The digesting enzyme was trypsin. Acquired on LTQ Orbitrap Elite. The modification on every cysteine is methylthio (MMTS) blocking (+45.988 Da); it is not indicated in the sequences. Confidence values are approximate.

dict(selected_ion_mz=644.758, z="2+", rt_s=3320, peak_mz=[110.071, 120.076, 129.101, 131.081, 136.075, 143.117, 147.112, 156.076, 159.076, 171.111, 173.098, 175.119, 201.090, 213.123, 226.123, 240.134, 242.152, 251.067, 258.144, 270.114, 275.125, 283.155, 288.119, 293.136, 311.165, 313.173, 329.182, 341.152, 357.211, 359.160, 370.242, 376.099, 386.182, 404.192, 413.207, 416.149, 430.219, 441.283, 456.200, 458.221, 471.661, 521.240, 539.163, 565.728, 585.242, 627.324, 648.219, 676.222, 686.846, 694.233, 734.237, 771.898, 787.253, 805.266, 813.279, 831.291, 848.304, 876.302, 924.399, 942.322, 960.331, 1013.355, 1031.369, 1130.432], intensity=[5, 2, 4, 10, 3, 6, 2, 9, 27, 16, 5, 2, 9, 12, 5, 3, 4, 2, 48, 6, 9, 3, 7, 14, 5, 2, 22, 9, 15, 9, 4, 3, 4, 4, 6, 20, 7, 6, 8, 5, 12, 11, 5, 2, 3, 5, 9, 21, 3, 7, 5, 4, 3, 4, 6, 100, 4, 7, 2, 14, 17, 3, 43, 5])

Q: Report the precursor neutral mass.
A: Subtract 1.00728 from the m/z and multiply the result by 2: 1287.501 Da.

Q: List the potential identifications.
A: SAVAEPCEYHH (secure, 99%)

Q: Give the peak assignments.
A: immonium H at 110.071, a2 at 131.081, immonium Y at 136.075, internal AV-CO at 143.117, y1 at 156.076, b2 at 159.076, internal AV at 171.111, b3-H2O at 240.134, b3 at 258.144, y2-H2O at 275.125, y2 at 293.136, b4 at 329.182, internal EPC at 376.099, y6++ at 416.149, y3 at 456.200, b5 at 458.221, y7-H2O++ at 471.661, internal PCEY at 539.163, y9++ at 565.728, y4 at 585.242, internal PCEYH at 676.222, y5 at 734.237, y6-H2O at 813.279, y6 at 831.291, y7-H2O at 942.322, y7 at 960.331, y8-H2O at 1013.355, y8 at 1031.369, y9 at 1130.432

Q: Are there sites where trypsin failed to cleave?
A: Zero.